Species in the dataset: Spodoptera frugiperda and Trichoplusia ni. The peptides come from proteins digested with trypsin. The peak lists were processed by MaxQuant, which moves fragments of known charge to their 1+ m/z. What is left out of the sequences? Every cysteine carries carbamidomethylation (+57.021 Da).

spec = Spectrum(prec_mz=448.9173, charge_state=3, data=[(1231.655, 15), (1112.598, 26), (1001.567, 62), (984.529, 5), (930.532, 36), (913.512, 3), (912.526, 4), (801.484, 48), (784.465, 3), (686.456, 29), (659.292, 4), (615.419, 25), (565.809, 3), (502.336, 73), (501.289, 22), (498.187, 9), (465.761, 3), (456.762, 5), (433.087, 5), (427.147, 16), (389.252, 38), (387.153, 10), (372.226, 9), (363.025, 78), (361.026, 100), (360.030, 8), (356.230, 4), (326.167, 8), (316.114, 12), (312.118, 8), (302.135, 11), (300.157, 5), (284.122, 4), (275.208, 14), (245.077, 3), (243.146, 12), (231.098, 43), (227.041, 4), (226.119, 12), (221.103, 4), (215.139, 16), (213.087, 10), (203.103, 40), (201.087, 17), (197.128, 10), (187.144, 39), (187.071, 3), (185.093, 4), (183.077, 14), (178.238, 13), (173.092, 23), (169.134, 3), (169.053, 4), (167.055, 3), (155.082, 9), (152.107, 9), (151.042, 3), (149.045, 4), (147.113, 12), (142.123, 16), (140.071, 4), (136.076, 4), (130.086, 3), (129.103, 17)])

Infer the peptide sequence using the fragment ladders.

Neutral mass 1343.730 Da (precursor m/z 448.9173, 3+).

Stepping through the y ions from the C-terminus, beginning from water plus a proton (19.018):
y1 147.113: +128.095 = K
y2 275.208: +128.095 = K
y3 389.252: +114.044 = N
y4 502.336: +113.084 = L/I
y5 615.419: +113.083 = L/I
y6 686.456: +71.037 = A
y7 801.484: +115.028 = D
y8 930.532: +129.048 = E
y9 1001.567: +71.035 = A
y11 1231.655: +230.088 = possibly E + T (order not shown)
Final y -> MH+: 113.08 = L/I

b series read N-terminus first; origin at a proton (1.007):
b2 215.139: +214.132 = possibly L/I + T (order not shown)
b ion 659.292: +444.153 = an unresolved gap

From b 215.139, y 1231.655 and the neutral mass: 101.05 = T
From b 215.139, y 1001.567 and the neutral mass: 129.04 = E

The peptide matched here is LTEAEDAIINKK; its mass is calculated as 1343.730 Da. Telling L from I takes more than these masses.

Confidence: very high, 99%
Assigned peaks:
| m/z | ion |
|---|---|
| 147.11 | y1 |
| 275.21 | y2 |
| 389.25 | y3 |
| 502.34 | y4 |
| 615.42 | y5 |
| 686.46 | y6 |
| 801.48 | y7 |
| 930.53 | y8 |
| 465.76 | y8 2+ |
| 1001.57 | y9 |
| 501.29 | y9 2+ |
| 565.81 | y10 2+ |
| 1231.66 | y11 |
| 215.14 | b2 |
| 659.29 | b6 |
| 129.10 | y1-H2O |
| 130.09 | y1-NH3 |
| 372.23 | y3-NH3 |
| 784.47 | y7-NH3 |
| 912.53 | y8-H2O |
| 913.51 | y8-NH3 |
| 456.76 | y8-H2O 2+ |
| 984.53 | y9-NH3 |
| 1112.60 | y10-H2O |
| 197.13 | b2-H2O |
| 326.17 | b3-H2O |
| 187.14 | a2 |
| 173.09 | int. EA-CO |
| 183.08 | int. EA-H2O |
| 187.07 | int. DA |
| 201.09 | int. EA |
| 203.10 | int. TE-CO |
| 213.09 | int. TE-H2O |
| 231.10 | int. TE |
| 243.15 | int. NK |
| 245.08 | int. ED |
| 300.16 | int. DAI |
| 302.14 | int. TEA |
| 316.11 | int. AED |
| 356.23 | int. INK |
| 387.15 | int. AEDA |